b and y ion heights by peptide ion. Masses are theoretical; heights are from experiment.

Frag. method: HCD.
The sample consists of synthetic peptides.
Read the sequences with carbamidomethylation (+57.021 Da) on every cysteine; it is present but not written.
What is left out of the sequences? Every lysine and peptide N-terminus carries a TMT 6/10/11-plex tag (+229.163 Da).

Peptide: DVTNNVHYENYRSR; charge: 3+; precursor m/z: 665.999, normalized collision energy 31
175.119/58 [y1] 262.151/22 [y2] 345.197/30 [b1] 348.183/42 [y5++] 444.266/10 [b2]
494.236/20 [y7++] 505.267/71 [b7++] 545.313/20 [b3] 562.765/58 [y8++] 586.799/19 [b8++]
612.299/100 [y9++] 651.320/59 [b9++] 659.356/51 [b4] 773.399/88 [b5] 776.866/22 [y12++]
824.401/15 [y6] 826.400/56 [y13++] 867.924/23 [b12++] 872.468/91 [b6] 911.440/36 [b13++]
987.464/53 [y7] 1124.523/27 [y8]

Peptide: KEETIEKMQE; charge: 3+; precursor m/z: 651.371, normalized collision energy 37
148.060/25 [y1] 276.119/12 [y2] 294.218/34 [b1++] 358.739/65 [b2++] 407.159/7 [y3]
423.260/100 [b3++] 473.784/96 [b4++] 530.326/43 [b5++] 587.428/19 [b1] 594.847/85 [b6++]
618.821/7 [y8++] 716.471/11 [b2] 764.417/45 [y4] 773.476/17 [b7++] 838.997/7 [b8++]
845.513/15 [b3] 893.460/44 [y5] 946.561/22 [b4] 1006.544/14 [y6] 1059.645/12 [b5]
1107.592/19 [y7] 1188.688/24 [b6] 1236.634/12 [y8] 1365.677/7 [y9]

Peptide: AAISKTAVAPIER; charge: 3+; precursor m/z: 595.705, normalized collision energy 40
175.119/100 [y1] 301.207/31 [b1] 304.162/6 [y2] 372.244/39 [b2] 417.246/2 [y3]
465.313/15 [b5++] 485.328/17 [b3] 514.298/19 [y4] 515.837/19 [b6++] 551.355/59 [b7++]
572.361/8 [b4] 585.336/16 [y5] 600.889/48 [b8++] 607.377/4 [y9++] 636.408/49 [b9++]
650.893/10 [y10++] 684.404/9 [y6] 684.934/3 [b10++] 707.435/6 [y11++] 741.476/2 [b11++]
742.954/10 [y12++] 755.441/10 [y7] 805.998/6 [b12++] 856.489/11 [y8] 1300.779/2 [y10]

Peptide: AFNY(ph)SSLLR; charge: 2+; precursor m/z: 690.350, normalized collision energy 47
175.119/100 [y1] 288.203/19 [y2] 301.207/50 [b1] 401.287/8 [y3] 448.276/30 [b2]
488.319/5 [y4] 562.319/48 [b3] 575.351/3 [y5] 805.348/8 [b4] 818.381/5 [y6]
892.380/7 [b5] 932.424/4 [y7] 979.412/5 [b6] 1205.581/4 [b8]

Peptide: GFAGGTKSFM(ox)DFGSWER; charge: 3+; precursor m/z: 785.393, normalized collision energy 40
175.119/87 [y1] 287.192/39 [b1] 304.162/9 [y2] 434.260/37 [b2] 490.241/16 [y3]
505.297/20 [b3] 539.326/22 [b7++] 562.319/14 [b4] 577.273/6 [y4] 582.843/18 [b8++]
619.340/13 [b5] 634.294/11 [y5] 656.377/13 [b9++] 720.388/13 [b6] 781.363/100 [y6]
896.390/8 [y7]

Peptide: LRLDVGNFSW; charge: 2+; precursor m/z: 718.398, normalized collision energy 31
205.097/49 [y1] 292.129/55 [y2] 343.254/4 [b1] 413.771/7 [b5++] 439.198/6 [y3]
442.282/7 [b6++] 499.303/59 [b7++] 572.837/71 [b8++] 612.439/3 [b3] 616.353/100 [b9++]
727.466/49 [b4] 826.535/8 [b5] 883.556/11 [b6] 997.599/66 [b7] 1093.542/5 [y9]
1144.668/31 [b8] 1231.700/24 [b9]

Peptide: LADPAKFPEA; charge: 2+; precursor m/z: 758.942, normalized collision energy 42
316.150/11 [y3] 343.254/31 [b1] 414.291/19 [b2] 463.219/3 [y4] 527.837/18 [b6++]
529.318/100 [b3] 601.371/6 [b7++] 626.371/3 [b4] 697.408/6 [b5] 714.419/8 [b9++]
820.477/3 [y5] 891.514/2 [y6] 988.567/11 [y7] 1103.593/1 [y8]

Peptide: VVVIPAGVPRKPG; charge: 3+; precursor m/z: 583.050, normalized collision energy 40
173.092/8 [y2] 329.239/53 [b1] 392.256/15 [y5++] 428.307/58 [b2] 441.790/3 [y6++]
470.301/4 [y7++] 527.375/100 [b3] 530.350/14 [y3] 554.345/77 [y9++] 609.400/4 [b10++]
610.887/22 [y10++] 640.460/88 [b4] 660.422/15 [y11++] 709.956/26 [y12++] 783.504/10 [y5]
808.549/5 [b6] 865.571/18 [b7] 939.594/4 [y7] 964.639/5 [b8] 1010.631/9 [y8]
1107.684/96 [y9] 1220.768/14 [y10] 1319.836/5 [y11]

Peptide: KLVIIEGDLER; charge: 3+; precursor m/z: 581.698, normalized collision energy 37
175.119/47 [y1] 294.218/22 [b1++] 304.162/3 [y2] 350.760/46 [b2++] 400.294/87 [b3++]
417.246/54 [y3] 456.836/56 [b4++] 513.378/29 [b5++] 532.273/2 [y4] 577.899/25 [b6++]
587.428/5 [b1] 589.294/24 [y5] 606.410/8 [b7++] 663.924/100 [b8++] 700.512/4 [b2]
718.337/20 [y6] 720.466/9 [b9++] 784.987/12 [b10++] 799.581/7 [b3] 831.421/29 [y7]
912.665/5 [b4] 944.505/31 [y8] 1025.749/1 [b5] 1043.573/10 [y9] 1156.657/8 [y10]
1326.840/2 [b8]

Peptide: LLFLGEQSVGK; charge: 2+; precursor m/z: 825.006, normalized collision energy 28
343.254/95 [b1] 376.276/27 [y1] 433.297/86 [y2] 456.338/100 [b2] 532.366/23 [y3]
603.407/95 [b3] 619.398/40 [y4] 653.882/4 [y10++] 716.491/92 [b4] 747.456/44 [y5]
773.512/21 [b5] 876.499/20 [y6] 902.555/32 [b6] 933.520/98 [y7] 1030.613/17 [b7]
1046.604/50 [y8] 1117.646/15 [b8] 1193.673/53 [y9] 1216.714/15 [b9] 1306.757/41 [y10]

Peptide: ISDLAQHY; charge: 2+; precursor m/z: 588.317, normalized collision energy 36
319.140/48 [y2] 343.254/11 [b1] 430.286/5 [b2] 447.199/1 [y3] 497.780/6 [b7++]
518.236/2 [y4] 545.313/86 [b3] 631.320/3 [y5] 658.397/76 [b4] 729.434/100 [b5]
833.379/2 [y7] 857.493/87 [b6]

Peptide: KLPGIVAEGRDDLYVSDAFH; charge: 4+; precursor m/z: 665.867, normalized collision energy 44
156.077/100 [y1] 294.218/14 [b1++] 303.145/9 [y2] 350.760/10 [b2++] 374.182/3 [y3]
399.286/1 [b3++] 427.797/14 [b4++] 484.339/11 [b5++] 532.328/2 [b11+++] 533.873/9 [b6++]
569.392/5 [b7++] 570.670/18 [b12+++] 576.241/1 [y5] 587.428/9 [b1] 608.365/4 [b13+++]
633.913/4 [b8++] 662.424/1 [b9++] 662.719/5 [b14+++] 695.742/1 [b15+++] 700.512/4 [b2]
724.753/1 [b16+++] 763.095/4 [b17+++] 854.586/1 [b4] 855.501/5 [b12++] 912.043/2 [b13++]
993.575/2 [b14++] 1144.139/2 [b17++]